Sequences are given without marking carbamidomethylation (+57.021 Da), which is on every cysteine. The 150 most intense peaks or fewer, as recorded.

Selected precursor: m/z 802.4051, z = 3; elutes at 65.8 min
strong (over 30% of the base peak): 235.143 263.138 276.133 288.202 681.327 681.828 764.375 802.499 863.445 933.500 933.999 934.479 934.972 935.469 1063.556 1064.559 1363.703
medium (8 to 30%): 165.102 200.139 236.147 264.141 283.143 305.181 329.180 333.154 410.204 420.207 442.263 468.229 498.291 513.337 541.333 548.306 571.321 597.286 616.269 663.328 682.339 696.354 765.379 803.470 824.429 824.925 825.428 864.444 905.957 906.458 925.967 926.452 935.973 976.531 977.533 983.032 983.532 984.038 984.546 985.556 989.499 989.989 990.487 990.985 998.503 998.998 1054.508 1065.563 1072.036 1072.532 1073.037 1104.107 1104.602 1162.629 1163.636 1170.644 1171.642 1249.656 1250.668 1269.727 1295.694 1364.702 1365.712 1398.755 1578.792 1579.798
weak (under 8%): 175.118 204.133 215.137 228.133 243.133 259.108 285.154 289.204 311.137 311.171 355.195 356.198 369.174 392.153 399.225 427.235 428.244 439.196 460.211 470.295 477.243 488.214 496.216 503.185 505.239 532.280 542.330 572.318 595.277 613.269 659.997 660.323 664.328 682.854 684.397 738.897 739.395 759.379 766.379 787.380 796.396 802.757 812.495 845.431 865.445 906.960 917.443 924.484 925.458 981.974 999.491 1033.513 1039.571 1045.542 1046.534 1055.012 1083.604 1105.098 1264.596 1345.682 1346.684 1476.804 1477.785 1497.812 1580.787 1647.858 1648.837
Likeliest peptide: VYFQGYGNINSVSIVTDKDTGK - 99%
Calculated monoisotopic mass: 2404.1911 Da
Precursor error: +1.0 ppm
Share of listed intensity explained: 52%
Cleavages seen: 18 of 21
Organism: Nasonia vitripennis
Order taken from the database: V1-Y2, G7-N8, G21-K22
Assigned peaks:
- y2+, 204.133
- int. NI, 228.133
- a2+, 235.143
- a2+ iso1, 236.147
- b2+, 263.138
- b2+ iso1, 264.141
- int. FQ, 276.133
- int. YF-CO, 283.143
- int. GNI, 285.154
- y3+, 305.181
- int. YF, 311.137
- int. FQG, 333.154
- int. GYGN, 392.153
- b3+, 410.204
- y4+, 420.207
- int. YFQ, 439.196
- int. YFQG, 496.216
- y10++, 532.280
- y5+, 548.306
- b5+, 595.277
- y6+, 663.328
- y6+ iso1, 664.328
- y14++, 738.897
- y14++ iso1, 739.395
- y7+, 764.375
- y7+ iso1, 765.379
- y7+ iso2, 766.379
- prec-H2O+++, 796.396
- y16++, 824.429
- y16++ iso1, 824.925
- y16++ iso2, 825.428
- y8-H2O+, 845.431
- y8+, 863.445
- y8+ iso1, 864.444
- y8+ iso2, 865.445
- y17++, 905.957
- y17++ iso1, 906.458
- y17++ iso2, 906.960
- y18-H2O++, 925.458
- y18-NH3++, 925.967
- y18++, 934.479
- y9+, 976.531
- y9+ iso1, 977.533
- y19-H2O++, 989.499
- y19-NH3++, 989.989
- y19-NH3++ iso1, 990.487
- y19-NH3++ iso2, 990.985
- y19++, 998.503
- y19++ iso1, 998.998
- y19++ iso2, 999.491
- y10-H2O+, 1045.542
- y10+, 1063.556
- y10+ iso1, 1064.559
- y10+ iso2, 1065.563
- y20++, 1072.036
- y20++ iso1, 1072.532
- y20++ iso2, 1073.037
- y11+, 1162.629
- y11+ iso1, 1163.636
- y12+, 1249.656
- y12+ iso1, 1250.668
- y13-H2O+, 1345.682
- y13-NH3+, 1346.684
- y13+, 1363.703
- y13+ iso1, 1364.702
- y13+ iso2, 1365.712
- y14+, 1476.804
- y16+, 1647.858
Looks chimeric with: AKEIVPGDVVEVSVGDKIPADIR, 3+, precursor 802.78. Ions: y1+ 175.118, b2+ 200.139, y2+ 288.202, b3+ 329.180, b4+ 442.263, b5+ 541.333, y5+ 571.321, y6+ 684.397, y7+ 812.495, y9+ 984.546, y11+ 1170.644, y13+ 1398.755

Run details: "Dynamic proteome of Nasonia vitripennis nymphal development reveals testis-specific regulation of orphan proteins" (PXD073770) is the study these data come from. Source species: Nasonia vitripennis. Protease for the digest: trypsin. Note that the instrument was Q Exactive HF.